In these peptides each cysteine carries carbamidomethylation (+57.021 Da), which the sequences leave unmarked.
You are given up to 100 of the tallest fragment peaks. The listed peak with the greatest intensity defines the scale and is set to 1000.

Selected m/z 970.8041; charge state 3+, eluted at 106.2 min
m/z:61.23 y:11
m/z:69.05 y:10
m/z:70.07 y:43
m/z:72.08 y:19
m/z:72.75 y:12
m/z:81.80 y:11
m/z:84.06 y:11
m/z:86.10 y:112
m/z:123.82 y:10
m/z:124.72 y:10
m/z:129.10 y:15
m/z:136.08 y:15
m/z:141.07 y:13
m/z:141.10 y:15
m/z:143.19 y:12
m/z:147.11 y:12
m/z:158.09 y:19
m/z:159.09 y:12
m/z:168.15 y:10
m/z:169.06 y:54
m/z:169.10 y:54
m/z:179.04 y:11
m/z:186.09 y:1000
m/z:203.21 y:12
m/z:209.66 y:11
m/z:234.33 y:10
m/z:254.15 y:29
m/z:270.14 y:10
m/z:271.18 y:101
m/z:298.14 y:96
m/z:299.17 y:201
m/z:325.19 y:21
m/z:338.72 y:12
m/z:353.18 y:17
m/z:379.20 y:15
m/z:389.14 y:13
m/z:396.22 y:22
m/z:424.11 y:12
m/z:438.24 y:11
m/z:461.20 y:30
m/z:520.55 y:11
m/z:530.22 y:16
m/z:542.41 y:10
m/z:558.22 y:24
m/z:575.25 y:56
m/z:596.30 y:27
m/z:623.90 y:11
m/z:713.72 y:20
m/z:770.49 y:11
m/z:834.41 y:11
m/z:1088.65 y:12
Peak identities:
mz,ion
147.11,y1
438.24,y3
834.41,y14^2+
186.09,b2
299.17,b3
396.22,b4
596.30,b6
129.10,y1-18
169.06,b2-17
379.20,b4-17
158.09,a2
271.18,a3
141.10,int PA-28
169.10,int PA
298.14,int PAE
325.19,int NIP
461.20,int PAEY
575.25,int PAEYN
70.07,P immonium
72.08,V immonium
86.10,L/I immonium
136.08,Y immonium
159.09,W immonium
Proposed sequence: ANIPAEYNPSWPINVFGEKSEEQYK (confidence 0.90)
PTMs: none
Explained intensity: 84%
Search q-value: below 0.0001
Source protein: Oxidoreductase (CNAG_03983, J9VH48)
Protein's organism: Cryptococcus neoformans
Neutral mass: 2909.390 Da

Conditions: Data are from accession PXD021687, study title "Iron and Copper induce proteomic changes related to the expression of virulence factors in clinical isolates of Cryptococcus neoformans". The sample is from Cryptococcus neoformans VNI. Sample conditions: strain: clinical isolate 2807 (VNI); material: cytoplasmic protein extract of yeast cells; medium: minimal medium. The digest was prepared with trypsin. Acquired on Q Exactive HF.